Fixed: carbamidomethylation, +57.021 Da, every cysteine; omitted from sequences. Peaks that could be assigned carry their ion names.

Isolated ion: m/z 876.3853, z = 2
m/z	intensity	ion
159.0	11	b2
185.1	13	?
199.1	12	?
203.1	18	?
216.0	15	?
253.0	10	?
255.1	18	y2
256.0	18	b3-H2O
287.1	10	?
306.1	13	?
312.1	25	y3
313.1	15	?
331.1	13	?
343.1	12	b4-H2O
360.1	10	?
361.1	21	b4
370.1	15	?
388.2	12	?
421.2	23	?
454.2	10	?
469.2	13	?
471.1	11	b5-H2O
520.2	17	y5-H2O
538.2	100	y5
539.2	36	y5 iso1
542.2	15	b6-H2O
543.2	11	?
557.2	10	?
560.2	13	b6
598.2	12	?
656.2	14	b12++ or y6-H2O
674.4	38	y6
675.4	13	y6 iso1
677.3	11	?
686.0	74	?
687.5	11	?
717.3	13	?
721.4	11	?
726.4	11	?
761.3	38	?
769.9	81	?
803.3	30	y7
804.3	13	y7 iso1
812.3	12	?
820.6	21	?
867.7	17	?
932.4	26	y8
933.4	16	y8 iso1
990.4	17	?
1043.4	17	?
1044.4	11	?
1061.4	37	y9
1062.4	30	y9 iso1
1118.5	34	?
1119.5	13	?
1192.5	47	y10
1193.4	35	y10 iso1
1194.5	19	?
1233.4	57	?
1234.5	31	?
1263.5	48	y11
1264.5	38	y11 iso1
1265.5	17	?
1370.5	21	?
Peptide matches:
* GTDSQAMEEEK[+8.0142]PEGHV	0.99
Precursor error: +0.1 ppm | Explained intensity: 47% | Bonds covered: 11 of 15 | From protein: Peptidyl-prolyl cis-trans isomerase FKBP5 (FKBP5, Q13451) | Residues: 442-457 | Measured neutral mass: 1750.756 Da | Order taken from the database: G1-T2, D3-S4, P12-E13, H15-V16

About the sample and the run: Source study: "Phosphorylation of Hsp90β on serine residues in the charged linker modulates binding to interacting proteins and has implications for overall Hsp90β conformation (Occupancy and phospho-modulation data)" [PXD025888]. This sample is of Homo sapiens origin. Tandem mass spectra were obtained on Orbitrap Fusion. MS2 resolution: low (0.5 m/z tolerance).